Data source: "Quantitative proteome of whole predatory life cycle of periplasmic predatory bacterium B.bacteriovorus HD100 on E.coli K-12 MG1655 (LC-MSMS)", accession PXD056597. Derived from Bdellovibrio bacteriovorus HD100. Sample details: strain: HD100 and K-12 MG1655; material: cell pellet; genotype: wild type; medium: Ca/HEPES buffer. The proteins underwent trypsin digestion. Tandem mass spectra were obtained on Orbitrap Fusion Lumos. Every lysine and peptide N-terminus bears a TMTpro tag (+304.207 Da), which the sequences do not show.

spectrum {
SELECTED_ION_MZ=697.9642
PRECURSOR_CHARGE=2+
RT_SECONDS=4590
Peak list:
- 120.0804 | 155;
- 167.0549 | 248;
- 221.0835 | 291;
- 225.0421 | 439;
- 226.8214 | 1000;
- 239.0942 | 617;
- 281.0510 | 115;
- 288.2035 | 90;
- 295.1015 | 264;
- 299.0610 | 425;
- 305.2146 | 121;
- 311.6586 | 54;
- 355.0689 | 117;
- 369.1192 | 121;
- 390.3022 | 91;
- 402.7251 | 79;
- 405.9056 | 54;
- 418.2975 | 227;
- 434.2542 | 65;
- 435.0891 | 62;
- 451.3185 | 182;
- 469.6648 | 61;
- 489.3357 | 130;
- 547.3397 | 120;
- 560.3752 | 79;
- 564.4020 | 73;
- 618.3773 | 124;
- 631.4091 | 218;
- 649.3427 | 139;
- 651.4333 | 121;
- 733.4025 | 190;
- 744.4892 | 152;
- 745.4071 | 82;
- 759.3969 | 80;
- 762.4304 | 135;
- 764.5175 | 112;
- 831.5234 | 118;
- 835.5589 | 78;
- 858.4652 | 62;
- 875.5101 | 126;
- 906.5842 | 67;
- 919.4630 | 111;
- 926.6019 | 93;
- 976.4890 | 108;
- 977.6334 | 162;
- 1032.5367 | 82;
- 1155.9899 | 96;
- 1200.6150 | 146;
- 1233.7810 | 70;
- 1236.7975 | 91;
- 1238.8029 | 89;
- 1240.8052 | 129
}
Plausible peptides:
1) IAAALSIK: 99%
PTMs: only the fixed ones
Elemental formula: C52[13C]14H117N11[15N]4O16
Monoisotopic mass: 1393.9154 Da
Explained intensity: 25%
Bonds covered: 7 of 7
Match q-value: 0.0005
Precursor neutral mass: 1393.914 Da
Residues the ladder does not order: none
Peak annotations:
305.2146: whole tag
390.3022: a1
418.2975: b1
451.3185: y1
489.3357: b2
560.3752: b3
564.4020: y2
631.4091: b4
651.4333: y3
744.4892: b5
764.5175: y4
831.5234: b6
835.5589: y5
906.5842: y6
926.6019: b7-H2O
977.6334: y7